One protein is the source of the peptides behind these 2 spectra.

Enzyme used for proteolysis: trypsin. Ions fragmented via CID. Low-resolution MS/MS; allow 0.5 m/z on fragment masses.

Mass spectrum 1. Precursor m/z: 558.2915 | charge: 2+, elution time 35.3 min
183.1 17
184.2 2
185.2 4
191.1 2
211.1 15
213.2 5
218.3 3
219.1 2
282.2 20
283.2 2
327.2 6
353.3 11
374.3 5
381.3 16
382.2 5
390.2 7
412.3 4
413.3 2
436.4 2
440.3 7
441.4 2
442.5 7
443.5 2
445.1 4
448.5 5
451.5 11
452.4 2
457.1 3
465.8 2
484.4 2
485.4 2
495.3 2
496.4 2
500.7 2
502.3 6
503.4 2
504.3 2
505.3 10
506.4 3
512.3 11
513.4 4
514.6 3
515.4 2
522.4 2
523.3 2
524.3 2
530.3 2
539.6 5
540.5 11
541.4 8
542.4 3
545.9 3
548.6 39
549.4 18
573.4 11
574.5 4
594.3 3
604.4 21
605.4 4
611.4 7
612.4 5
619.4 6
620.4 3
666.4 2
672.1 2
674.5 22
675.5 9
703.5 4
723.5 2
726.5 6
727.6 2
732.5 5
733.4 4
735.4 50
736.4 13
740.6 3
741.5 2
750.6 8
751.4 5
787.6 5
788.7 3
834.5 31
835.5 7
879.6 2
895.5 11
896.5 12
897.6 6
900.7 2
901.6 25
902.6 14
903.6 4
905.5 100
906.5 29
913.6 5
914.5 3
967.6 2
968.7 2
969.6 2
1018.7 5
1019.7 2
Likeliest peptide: PIAVMVDNEK
Match confidence: very high
Could also be: none in contention
Marked peaks:
183.1 → a2
211.1 → b2
282.2 → b3
353.3 → a4
381.3 → b4
382.2 → b4 isotope
390.2 → y3
505.3 → y4
506.4 → y4 isotope
512.3 → b5
513.4 → b5 isotope
604.4 → y5
605.4 → y5 isotope
611.4 → b6
726.5 → b7
727.6 → b7 isotope
735.4 → y6
736.4 → y6 isotope
834.5 → y7
835.5 → y7 isotope
905.5 → y8
906.5 → y8 isotope
1018.7 → y9
1019.7 → y9 isotope

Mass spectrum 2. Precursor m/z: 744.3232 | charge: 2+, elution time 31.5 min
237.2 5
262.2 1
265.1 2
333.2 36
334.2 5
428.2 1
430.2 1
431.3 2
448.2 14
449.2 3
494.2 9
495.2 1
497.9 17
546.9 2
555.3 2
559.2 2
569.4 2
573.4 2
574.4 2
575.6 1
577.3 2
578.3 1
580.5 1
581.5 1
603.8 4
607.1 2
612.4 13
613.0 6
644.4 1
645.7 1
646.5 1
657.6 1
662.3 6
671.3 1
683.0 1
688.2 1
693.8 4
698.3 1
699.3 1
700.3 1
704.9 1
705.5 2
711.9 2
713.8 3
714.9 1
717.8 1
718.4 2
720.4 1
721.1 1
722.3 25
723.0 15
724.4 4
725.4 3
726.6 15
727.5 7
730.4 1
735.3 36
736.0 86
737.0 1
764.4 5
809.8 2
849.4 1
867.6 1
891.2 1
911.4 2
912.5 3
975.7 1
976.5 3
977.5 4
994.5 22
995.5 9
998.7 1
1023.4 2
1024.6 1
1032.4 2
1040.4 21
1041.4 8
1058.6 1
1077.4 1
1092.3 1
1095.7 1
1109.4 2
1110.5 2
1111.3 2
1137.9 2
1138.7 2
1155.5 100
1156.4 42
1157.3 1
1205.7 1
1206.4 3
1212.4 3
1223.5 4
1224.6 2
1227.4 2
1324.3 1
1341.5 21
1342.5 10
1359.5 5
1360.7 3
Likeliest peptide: TYNDNRFEDGEK
Match confidence: very high
Could also be: none in contention
Marked peaks:
237.2 → a2
265.1 → b2
333.2 → y3
448.2 → y4
449.2 → y4 isotope
494.2 → b4
495.2 → b4 isotope
497.9 → y8(2+)
555.3 → y9(2+)
559.2 → y5-H2O
612.4 → y10(2+)
693.8 → y11(2+)
724.4 → y6
735.3 → precursor-H2O(2+)
764.4 → b6
911.4 → b7
976.5 → y8-H2O
977.5 → y8-NH3
994.5 → y8
995.5 → y8 isotope
1040.4 → b8
1041.4 → b8 isotope
1155.5 → b9
1156.4 → b9 isotope
1206.4 → y10-NH3
1212.4 → b10
1223.5 → y10
1224.6 → y10 isotope
1341.5 → b11
1342.5 → b11 isotope

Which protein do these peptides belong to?
DUF3048 domain-containing protein (SAMN02745229_01244, A0A1M5X2G3, Butyrivibrio fibrisolvens).

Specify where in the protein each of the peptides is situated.
PIAVMVDNEK (92-101), TYNDNRFEDGEK (222-233).

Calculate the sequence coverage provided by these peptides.
22 of 387 amino acid residues (6%).